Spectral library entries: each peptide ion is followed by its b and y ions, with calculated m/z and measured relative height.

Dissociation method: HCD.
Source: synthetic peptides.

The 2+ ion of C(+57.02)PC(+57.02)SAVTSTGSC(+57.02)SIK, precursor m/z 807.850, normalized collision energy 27
147.113 5 y1
258.091 17 b2
418.121 29 b3
505.153 16 b4
576.190 23 b5
651.313 20 y6
675.259 35 b6
679.308 11 y13++
727.834 31 y14++
752.361 15 y7
776.307 12 b7
839.393 36 y8
940.440 100 y9
1039.509 52 y10
1110.546 42 y11
1197.578 35 y12
1357.609 21 y13

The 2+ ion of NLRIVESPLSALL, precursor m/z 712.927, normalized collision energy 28
132.102 4 y1
228.134 4 b2
245.186 44 y2
316.223 3 y3
384.235 6 b3
403.255 3 y4
406.735 11 b7++
455.261 42 b8++
497.319 6 b4
511.803 25 b9++
555.319 39 b10++
590.838 14 b11++
596.388 20 b5
613.392 8 y6
647.380 7 b12++
700.424 3 y7
725.430 38 b6
812.462 82 b7
1022.599 27 b9
1109.631 19 b10
1180.668 100 b11
1197.720 1 y11
1293.753 6 b12

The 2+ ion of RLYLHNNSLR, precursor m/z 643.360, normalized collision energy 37
175.119 100 y1
270.192 5 b2
288.203 12 y2
342.203 22 b5++
370.694 18 y6++
375.235 5 y3
399.224 31 b6++
427.236 7 y7++
433.256 13 b3
456.246 28 b7++
489.278 9 y4
499.762 26 b8++
508.767 4 y8++
546.340 30 b4
603.321 26 y5
683.399 31 b5
740.380 48 y6
797.442 10 b6
853.464 27 y7
911.485 9 b7
998.517 15 b8
1016.527 52 y8
1111.601 16 b9
1129.611 49 y9

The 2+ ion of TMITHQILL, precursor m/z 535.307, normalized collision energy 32
132.102 32 y1
233.095 32 b2
245.186 38 y2
346.180 2 b3
356.676 26 b6++
486.329 2 y4
584.286 12 b5
623.388 7 y5
712.345 83 b6
825.429 100 b7
837.519 14 y7
938.513 16 b8

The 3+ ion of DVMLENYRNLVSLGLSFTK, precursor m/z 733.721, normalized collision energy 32
147.113 18 y1
215.103 88 b2
248.160 34 y2
346.143 44 b3
395.229 25 y3
459.227 11 b4
482.261 39 y4
568.264 12 b9++
595.345 14 y5
624.806 15 b10++
652.366 67 y6
667.893 5 y12++
749.425 15 y13++
765.451 21 y7
806.446 34 y14++
852.483 100 y8
870.968 81 y15++
927.510 84 y16++
951.551 26 y9
993.030 76 y17++
1135.520 27 b9
1178.678 5 y11
1248.604 24 b10
1347.673 5 b11

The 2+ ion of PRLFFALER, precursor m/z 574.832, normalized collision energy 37
175.119 100 y1
254.161 38 b2
257.660 1 b4++
304.162 6 y2
331.195 2 b5++
366.713 4 b6++
367.245 3 b3
417.246 5 y3
488.283 18 y4
514.314 8 b4
526.306 17 y8++
635.351 30 y5
661.382 15 b5
732.419 49 b6
782.420 43 y6
845.503 25 b7
895.504 74 y7
974.546 29 b8

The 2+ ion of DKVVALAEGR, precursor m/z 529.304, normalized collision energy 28
175.119 2 y1
232.140 9 y2
244.129 36 b2
343.198 38 b3
361.183 4 y3
407.743 1 y8++
432.220 17 y4
442.266 16 b4
471.790 13 y9++
513.303 7 b5
545.304 23 y5
616.341 61 y6
626.387 5 b6
697.424 1 b7
715.410 100 y7
814.478 62 y8
826.467 2 b8

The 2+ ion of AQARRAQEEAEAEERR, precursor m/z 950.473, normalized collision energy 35
175.119 100 y1
200.103 2 b2
331.220 15 y2
427.241 8 b4
460.263 11 y3
583.342 5 b5
620.805 3 b11++
660.342 10 y5
720.845 3 b13++
737.356 3 y12++
782.438 4 b7
785.366 10 b14++
815.406 3 y13++
850.925 3 y14++
860.422 8 y7
863.417 82 b15++
911.481 28 b8
989.465 6 y8
1040.523 7 b9
1111.560 3 b10
1118.507 1 y9
1240.603 8 b11
1311.640 2 b12
1317.603 4 y11
1440.683 10 b13
1473.704 1 y12
1569.725 8 b14
1725.826 10 b15

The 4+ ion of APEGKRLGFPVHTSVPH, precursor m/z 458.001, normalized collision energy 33
156.077 62 y1
169.097 11 b2
253.130 100 y2
270.642 2 y5++
298.140 2 b3
339.172 32 y6++
352.198 5 y3
430.575 2 b12+++
437.233 7 y8++
439.230 11 y4
449.582 2 y12+++
464.258 5 b13+++
492.281 12 y13+++
511.288 20 y14+++
540.278 25 y5
554.302 31 y15+++
576.830 7 b11++
586.653 17 y16+++
645.359 2 b12++
673.870 2 y12++
677.337 11 y6
695.883 9 b13++
766.428 2 y14++
776.405 1 y7
830.950 1 y15++
873.458 1 y8
1152.652 1 b11

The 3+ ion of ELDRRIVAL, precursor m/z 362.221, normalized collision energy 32
132.102 91 y1
203.139 13 y2
335.685 100 b5++
364.250 8 y6++
392.227 52 b6++
421.764 14 y7++
441.761 68 b7++
477.280 15 b8++
478.306 8 y8++

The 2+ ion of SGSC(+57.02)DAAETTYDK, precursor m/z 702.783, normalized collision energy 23
145.061 12 b2
147.113 19 y1
232.093 23 b3
262.140 35 y2
392.123 26 b4
425.203 31 y3
507.150 34 b5
526.251 43 y4
578.188 21 b6
587.240 64 y10++
627.298 68 y5
630.756 97 y11++
649.225 22 b7
756.341 81 y6
778.267 23 b8
827.378 100 y7
898.415 72 y8
1013.442 75 y9
1173.473 44 y10